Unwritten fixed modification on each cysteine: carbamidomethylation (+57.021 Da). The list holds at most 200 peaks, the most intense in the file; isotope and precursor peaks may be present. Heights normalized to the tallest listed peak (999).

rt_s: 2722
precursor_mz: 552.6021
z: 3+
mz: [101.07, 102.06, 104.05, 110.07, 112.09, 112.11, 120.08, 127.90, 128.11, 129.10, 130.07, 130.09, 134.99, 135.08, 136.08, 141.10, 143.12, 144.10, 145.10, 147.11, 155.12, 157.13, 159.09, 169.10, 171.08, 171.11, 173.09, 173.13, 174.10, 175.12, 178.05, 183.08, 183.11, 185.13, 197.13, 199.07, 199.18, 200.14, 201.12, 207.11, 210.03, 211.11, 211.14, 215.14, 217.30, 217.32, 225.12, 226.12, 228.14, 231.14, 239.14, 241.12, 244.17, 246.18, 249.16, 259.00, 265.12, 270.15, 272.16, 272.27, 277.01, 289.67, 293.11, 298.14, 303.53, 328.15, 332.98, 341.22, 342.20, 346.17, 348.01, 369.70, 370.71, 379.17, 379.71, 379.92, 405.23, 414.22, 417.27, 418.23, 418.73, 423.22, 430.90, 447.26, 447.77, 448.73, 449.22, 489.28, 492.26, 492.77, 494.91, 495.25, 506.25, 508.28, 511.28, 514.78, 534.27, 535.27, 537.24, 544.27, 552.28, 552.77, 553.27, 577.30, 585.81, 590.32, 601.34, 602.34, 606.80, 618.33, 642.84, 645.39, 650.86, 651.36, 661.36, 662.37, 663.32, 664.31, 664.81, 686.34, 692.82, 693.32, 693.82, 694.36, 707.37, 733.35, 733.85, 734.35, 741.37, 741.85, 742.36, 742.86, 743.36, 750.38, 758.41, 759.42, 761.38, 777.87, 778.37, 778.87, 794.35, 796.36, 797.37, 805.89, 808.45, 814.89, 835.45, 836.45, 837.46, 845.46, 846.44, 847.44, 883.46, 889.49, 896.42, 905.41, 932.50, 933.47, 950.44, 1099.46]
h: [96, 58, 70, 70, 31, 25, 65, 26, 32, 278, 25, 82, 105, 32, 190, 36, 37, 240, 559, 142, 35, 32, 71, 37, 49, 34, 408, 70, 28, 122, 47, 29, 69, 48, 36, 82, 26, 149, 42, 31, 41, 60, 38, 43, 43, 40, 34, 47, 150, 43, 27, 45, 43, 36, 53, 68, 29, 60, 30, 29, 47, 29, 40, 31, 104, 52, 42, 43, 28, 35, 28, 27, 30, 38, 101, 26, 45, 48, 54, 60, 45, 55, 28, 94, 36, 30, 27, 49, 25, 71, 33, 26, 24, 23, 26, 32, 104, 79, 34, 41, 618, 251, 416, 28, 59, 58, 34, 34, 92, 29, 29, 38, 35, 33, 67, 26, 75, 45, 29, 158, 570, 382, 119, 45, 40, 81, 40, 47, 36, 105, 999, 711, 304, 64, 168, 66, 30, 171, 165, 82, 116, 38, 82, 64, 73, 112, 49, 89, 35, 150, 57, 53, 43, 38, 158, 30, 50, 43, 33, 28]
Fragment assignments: 102.06 -> E immonium, 104.05 -> M immonium, 112.09 -> R-NH3 immonium, 136.08 -> Y immonium, 145.10 -> a_2, 173.09 -> b_2, 174.10 -> b_2+i, 175.12 -> y_1, 228.14 -> AVG internal, 244.17 -> a_3, 272.16 -> b_3, 405.23 -> y_3, 534.27 -> y_4, 606.80 -> y_9^2, 663.32 -> y_5, 664.31 -> y_10^2, 664.81 -> y_10^2+i, 692.82 -> y_11^2, 693.32 -> y_11^2+i, 733.35 -> y_12-H2O^2, 733.85 -> y_12-H2O^2+i, 734.35 -> y_12-H2O^2+2i, 742.36 -> y_12^2, 742.86 -> y_12^2+i, 743.36 -> y_12^2+2i, 777.87 -> y_13^2, 778.37 -> y_13^2+i, 778.87 -> y_13^2+2i, 794.35 -> y_6
Candidate: TAVGDRYVMEEMVR
Confidence in the match: firm, 99%
Other contenders: none close
Mods: none
Chemical formula: C69H114N20O23S2
Monoisotopic mass: 1654.7807 Da
Precursor error: +2.3 ppm
Share of listed intensity explained: 41%
Cleavages seen: 10 of 13
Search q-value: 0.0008
From protein: Phosphoglucosamine mutase (glmM, A0ABT6T9H8)
Residues: 304-317
Order not shown by the fragments: R6-V8, M12-V13

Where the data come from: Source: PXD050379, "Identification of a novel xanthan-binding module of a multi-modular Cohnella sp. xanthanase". The sample originates from Cohnella sp. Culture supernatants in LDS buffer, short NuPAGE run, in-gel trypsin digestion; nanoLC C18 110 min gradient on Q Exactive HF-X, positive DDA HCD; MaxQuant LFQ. Recorded for this sample: strain: 56 VKM B-36720; genome: JAZDQE000000000; material: culture supernatant (secretome); extract: in-gel tryptic digest. Protease used: trypsin. Peptides were fragmented with HCD.